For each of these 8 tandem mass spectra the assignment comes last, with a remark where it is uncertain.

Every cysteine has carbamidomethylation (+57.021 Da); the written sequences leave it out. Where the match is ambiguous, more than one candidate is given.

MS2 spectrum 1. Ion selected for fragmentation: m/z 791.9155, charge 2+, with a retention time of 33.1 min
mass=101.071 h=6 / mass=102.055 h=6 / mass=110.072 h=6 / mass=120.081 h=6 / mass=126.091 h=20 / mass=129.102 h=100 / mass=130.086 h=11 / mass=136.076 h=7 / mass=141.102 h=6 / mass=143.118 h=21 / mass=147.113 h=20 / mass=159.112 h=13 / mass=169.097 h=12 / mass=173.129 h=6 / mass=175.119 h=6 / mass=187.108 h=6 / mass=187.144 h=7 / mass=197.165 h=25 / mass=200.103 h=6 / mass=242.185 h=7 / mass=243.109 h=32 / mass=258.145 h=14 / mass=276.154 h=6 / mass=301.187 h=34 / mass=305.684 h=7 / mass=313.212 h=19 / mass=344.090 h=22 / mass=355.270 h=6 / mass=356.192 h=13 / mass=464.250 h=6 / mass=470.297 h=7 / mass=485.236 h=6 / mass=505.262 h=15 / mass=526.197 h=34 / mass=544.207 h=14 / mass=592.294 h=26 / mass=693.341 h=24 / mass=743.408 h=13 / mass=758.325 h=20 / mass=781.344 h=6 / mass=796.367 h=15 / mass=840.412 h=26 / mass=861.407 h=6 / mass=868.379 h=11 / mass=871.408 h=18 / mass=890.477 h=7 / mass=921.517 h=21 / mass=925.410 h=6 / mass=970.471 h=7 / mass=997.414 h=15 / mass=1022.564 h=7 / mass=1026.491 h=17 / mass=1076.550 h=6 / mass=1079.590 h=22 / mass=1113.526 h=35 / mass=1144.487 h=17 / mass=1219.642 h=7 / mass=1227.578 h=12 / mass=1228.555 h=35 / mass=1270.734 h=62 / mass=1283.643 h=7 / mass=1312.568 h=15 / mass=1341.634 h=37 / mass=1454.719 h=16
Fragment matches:
* 147.113 = y1 +K
* 276.154 = y2 +E
* 505.262 = y4 +TQ
* 592.294 = y5 +S
* 693.341 = y6 +T
* 840.412 = y7 +F
* 1026.491 = y8 +W
* 1113.526 = y9 +S
* 1228.555 = y10 +D
* 1341.634 = y11 +L
* 1454.719 = y12 +L
* 242.185 = b2 +KL
* 355.270 = b3 +L
* 470.297 = b4 +D
* 743.408 = b6 +SW
* 890.477 = b7 +F
* 129.102 = y1-H2O
* 130.086 = y1-NH3
* 258.145 = y2-H2O
* 101.071 = Q immonium
* 102.055 = E immonium
* 120.081 = F immonium
Rank 1: KLLDSWFTSTQEK, strong
Modified residues: none
Theoretical neutral mass: 1581.8039 Da
Mass error: +7.9 ppm
Backbone bonds with an ion: 11 of 12
Order not shown by the fragments: T10-Q11

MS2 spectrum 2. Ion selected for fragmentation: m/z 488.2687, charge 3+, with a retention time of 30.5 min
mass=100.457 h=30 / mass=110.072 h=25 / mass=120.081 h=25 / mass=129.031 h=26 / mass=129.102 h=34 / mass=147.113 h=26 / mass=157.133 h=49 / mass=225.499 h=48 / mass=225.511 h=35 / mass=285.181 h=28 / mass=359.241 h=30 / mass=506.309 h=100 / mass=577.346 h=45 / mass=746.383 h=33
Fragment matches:
* 359.241 = y3 +LAR
* 506.309 = y4 +F
* 577.346 = y5 +A
* 746.383 = y7-NH3
* 120.081 = F immonium
Rank 1: KISEIEDAAFLAR, strong
Modified residues: none
Theoretical neutral mass: 1461.7827 Da
Mass error: +1.0 ppm
Backbone bonds with an ion: 3 of 12
Order not shown by the fragments: K1-A8, L11-R13

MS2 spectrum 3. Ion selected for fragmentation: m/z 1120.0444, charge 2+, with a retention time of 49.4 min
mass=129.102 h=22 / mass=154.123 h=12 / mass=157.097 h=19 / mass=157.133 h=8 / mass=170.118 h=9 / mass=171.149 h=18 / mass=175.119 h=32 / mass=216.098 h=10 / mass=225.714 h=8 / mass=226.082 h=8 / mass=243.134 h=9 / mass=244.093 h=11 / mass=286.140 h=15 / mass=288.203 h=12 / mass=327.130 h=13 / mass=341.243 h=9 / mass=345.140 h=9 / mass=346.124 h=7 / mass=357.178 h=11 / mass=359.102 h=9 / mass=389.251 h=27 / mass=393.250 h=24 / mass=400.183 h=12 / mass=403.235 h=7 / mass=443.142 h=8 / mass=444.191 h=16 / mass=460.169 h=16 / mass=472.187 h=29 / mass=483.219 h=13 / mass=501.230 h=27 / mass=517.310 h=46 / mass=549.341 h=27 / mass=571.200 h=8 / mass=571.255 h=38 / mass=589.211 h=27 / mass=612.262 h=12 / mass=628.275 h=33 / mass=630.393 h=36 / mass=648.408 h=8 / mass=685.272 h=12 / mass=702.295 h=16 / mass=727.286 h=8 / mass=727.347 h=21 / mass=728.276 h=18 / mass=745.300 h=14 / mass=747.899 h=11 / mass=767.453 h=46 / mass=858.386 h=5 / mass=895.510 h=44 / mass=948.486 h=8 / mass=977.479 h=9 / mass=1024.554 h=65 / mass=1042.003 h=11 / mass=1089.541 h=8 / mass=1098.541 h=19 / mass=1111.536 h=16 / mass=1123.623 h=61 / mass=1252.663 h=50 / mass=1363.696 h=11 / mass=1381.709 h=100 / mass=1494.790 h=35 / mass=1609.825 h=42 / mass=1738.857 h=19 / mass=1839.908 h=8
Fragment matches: none
Rank 1: no peptide assigned

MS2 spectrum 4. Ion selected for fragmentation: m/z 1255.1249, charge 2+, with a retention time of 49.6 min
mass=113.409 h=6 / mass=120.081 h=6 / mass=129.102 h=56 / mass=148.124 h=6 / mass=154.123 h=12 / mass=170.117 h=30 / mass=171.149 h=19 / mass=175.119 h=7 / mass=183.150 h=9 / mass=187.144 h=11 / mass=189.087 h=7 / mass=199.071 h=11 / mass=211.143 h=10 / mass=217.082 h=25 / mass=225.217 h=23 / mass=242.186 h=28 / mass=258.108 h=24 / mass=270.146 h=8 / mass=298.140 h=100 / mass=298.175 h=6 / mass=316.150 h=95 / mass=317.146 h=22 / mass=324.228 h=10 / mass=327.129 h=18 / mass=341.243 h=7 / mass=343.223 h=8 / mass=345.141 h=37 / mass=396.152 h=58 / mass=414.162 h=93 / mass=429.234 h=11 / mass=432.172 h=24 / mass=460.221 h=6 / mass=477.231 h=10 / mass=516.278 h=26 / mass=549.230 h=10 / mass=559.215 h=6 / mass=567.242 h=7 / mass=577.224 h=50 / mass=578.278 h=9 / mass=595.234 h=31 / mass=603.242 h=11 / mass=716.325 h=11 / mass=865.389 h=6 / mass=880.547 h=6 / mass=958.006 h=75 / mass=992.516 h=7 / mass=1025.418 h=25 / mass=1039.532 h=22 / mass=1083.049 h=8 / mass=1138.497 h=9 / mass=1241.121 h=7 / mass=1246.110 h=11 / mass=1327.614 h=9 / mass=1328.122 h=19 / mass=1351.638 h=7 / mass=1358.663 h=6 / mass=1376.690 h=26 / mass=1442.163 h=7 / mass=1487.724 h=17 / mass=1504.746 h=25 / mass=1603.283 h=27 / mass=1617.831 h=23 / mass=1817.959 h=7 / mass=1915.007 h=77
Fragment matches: none
Rank 1: unidentified

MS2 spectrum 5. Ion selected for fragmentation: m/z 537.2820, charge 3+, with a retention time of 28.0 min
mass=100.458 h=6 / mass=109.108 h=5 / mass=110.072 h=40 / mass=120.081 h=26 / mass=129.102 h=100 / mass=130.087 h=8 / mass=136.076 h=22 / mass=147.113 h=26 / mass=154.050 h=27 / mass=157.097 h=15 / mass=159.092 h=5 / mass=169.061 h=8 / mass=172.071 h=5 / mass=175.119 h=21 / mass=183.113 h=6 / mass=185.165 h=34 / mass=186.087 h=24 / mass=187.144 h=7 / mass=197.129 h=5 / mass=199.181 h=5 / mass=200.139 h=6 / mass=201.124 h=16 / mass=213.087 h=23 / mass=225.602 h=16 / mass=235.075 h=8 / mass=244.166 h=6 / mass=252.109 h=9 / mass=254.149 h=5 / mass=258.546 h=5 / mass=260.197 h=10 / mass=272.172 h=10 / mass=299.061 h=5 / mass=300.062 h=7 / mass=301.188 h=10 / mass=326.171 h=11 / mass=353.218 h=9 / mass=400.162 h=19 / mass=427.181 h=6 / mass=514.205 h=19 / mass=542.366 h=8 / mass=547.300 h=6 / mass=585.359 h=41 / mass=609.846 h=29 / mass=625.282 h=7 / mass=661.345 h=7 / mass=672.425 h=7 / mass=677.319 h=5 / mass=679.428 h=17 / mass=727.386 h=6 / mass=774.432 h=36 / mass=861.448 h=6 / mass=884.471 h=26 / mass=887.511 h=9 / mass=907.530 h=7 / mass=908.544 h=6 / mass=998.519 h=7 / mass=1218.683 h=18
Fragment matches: none
Rank 1: unassigned

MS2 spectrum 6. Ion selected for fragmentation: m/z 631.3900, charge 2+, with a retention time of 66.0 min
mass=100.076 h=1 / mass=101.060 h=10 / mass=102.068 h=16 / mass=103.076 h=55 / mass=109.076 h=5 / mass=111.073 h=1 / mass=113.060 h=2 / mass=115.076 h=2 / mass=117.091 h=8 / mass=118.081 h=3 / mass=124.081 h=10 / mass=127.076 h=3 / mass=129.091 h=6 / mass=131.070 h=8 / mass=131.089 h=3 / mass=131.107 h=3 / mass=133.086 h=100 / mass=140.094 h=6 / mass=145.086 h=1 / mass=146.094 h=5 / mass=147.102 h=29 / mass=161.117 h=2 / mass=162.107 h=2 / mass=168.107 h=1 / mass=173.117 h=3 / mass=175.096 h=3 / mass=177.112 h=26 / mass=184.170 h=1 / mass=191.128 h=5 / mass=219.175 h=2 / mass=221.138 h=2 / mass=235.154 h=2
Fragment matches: none
Rank 1: no peptide assigned

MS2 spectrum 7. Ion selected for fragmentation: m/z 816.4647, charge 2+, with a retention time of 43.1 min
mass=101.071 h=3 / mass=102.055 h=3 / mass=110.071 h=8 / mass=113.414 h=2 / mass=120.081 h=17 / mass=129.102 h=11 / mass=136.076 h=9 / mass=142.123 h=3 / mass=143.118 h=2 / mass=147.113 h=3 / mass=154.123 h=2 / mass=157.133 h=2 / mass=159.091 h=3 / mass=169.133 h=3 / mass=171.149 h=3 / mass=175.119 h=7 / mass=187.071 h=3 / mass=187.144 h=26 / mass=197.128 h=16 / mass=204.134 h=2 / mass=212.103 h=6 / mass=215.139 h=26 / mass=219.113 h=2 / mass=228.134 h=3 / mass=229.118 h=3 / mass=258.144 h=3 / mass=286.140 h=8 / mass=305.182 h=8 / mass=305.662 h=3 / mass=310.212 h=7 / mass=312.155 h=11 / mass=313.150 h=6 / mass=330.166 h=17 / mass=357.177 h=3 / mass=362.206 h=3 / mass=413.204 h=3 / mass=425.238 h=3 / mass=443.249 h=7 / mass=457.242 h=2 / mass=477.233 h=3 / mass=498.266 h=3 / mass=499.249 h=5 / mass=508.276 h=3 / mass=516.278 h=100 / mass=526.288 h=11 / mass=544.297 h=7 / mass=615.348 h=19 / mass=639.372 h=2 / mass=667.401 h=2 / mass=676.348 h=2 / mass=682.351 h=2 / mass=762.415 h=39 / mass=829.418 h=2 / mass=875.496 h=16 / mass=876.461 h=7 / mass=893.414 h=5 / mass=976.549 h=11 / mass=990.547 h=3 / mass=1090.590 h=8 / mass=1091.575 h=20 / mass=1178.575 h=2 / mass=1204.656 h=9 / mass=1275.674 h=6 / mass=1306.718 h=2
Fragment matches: none
Rank 1: no peptide assigned

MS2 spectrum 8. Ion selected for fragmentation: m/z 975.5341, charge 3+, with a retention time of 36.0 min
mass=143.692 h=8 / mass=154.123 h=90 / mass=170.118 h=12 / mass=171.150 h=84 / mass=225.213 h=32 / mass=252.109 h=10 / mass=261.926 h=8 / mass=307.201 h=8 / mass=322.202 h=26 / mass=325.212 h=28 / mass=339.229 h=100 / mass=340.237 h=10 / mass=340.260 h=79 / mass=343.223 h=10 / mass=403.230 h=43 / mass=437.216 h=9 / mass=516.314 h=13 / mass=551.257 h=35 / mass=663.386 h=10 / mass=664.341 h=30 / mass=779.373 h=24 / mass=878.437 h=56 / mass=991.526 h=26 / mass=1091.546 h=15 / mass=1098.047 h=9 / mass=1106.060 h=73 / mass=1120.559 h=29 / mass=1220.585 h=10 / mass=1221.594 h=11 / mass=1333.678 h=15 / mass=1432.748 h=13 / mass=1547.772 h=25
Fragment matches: none
Rank 1: none found

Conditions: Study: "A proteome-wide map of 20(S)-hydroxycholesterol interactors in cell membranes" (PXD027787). In terms of species, the sample is from Mus musculus. A biotinylated, photoreactive chemoproteomics probe mimicking the osteogenic oxysterol 20(S)-hydroxycholesterol was used to map its protein interactors in membranes of living mouse fibroblasts. Probe pulldowns with competition by 20(S)-hydroxycholesterol and related sterols were quantified by TMT multiplexing or label-free analysis. The sample: strain: NIH3T3; material: cell lysate; extract: biotinylated 20(S)-hydroxycholesterol probe pulldown. Proteolysis was carried out with trypsin. Method used for fragmentation: HCD.